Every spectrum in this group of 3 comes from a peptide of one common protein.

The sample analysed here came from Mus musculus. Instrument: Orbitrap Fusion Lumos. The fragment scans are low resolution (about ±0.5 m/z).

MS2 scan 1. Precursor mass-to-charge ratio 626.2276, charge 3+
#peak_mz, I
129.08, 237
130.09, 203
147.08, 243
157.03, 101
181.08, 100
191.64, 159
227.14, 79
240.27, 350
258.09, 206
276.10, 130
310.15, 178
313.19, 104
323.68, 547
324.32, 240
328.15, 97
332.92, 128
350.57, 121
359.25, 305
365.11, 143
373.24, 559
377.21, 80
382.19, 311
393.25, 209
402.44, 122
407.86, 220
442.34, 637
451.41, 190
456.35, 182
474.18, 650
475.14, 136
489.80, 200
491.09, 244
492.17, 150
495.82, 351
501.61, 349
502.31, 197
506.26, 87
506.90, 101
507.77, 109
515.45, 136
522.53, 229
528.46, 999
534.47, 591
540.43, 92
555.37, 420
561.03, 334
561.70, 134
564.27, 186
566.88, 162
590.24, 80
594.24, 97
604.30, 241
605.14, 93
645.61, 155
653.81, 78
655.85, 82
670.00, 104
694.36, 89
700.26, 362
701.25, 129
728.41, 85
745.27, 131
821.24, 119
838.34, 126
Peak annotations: y1 147.08; y2 276.10; y3 377.21; y4 474.18; y6 700.26; b2 313.19; b2++ 157.03; b12+++ 534.47; y2-H2O 258.09; b3-H3PO4 382.19; b3-H3PO4++ 191.64; b4-H3PO4++ 240.27; b5-H3PO4++ 323.68; b6-H3PO4 745.27; a1 or y1-H2O 129.08; y4 isotope 475.14; y6 isotope 701.25
Candidate: RRS(ph)PS(ph)VS(ph)S(ph)PEPTEK
Match confidence: 0.99
Alternatives: none close

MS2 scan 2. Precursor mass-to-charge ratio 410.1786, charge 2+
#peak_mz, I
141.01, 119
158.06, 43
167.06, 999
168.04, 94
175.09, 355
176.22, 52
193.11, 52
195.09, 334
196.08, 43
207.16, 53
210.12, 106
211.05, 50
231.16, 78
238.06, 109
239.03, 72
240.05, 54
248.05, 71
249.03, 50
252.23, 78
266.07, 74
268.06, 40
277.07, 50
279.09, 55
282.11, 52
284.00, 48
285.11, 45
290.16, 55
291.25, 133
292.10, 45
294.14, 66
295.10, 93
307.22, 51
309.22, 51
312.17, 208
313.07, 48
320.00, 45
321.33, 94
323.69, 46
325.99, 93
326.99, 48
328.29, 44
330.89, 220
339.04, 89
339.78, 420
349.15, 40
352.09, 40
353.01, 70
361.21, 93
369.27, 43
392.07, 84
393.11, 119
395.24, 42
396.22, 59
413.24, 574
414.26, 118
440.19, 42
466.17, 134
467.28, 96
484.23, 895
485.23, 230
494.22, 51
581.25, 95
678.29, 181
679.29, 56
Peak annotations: y1 175.09; y2 312.17; y3 413.24; y4 484.23; y5 581.25; y5++ 291.25; b2 239.03; y1-NH3 158.06; y2-H2O 294.14; y2-NH3 295.10; y3-H2O 395.24; y3-NH3 396.22; b2-H3PO4 141.01; b3-H3PO4 238.06; b4-H3PO4 309.22; precursor-H3PO4++ 361.21; y3 isotope 414.26; y4 isotope 485.23
Candidate: AS(ph)PATHR
Match confidence: 0.99
Alternatives: none close

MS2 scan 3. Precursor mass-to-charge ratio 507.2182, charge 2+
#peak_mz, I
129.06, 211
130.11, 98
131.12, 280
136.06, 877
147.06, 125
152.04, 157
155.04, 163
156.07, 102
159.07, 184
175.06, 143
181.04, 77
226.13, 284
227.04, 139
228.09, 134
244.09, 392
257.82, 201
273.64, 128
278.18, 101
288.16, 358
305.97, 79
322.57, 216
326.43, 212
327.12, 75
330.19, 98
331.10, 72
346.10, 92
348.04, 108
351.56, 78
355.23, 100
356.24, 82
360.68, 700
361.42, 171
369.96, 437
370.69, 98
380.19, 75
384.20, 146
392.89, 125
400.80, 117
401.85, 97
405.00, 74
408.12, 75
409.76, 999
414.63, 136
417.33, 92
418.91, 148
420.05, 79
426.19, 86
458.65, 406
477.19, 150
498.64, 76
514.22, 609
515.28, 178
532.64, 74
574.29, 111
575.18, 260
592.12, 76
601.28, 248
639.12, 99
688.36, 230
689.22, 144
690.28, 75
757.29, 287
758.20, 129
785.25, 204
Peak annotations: y1 175.06; y2 288.16; y3 417.33; y4 514.22; y4++ 257.82; y5 601.28; y6 688.36; b2 159.07; y7-H3PO4 757.29; a2 131.12; precursor-H3PO4++ 458.65; y4 isotope 515.28; y7-H3PO4 isotope 758.20
Candidate: SAS(ph)SSPEIR
Match confidence: 0.95
Alternatives: none close

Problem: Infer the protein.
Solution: Serine/arginine repetitive matrix protein 2 (Srrm2, Q8BTI8).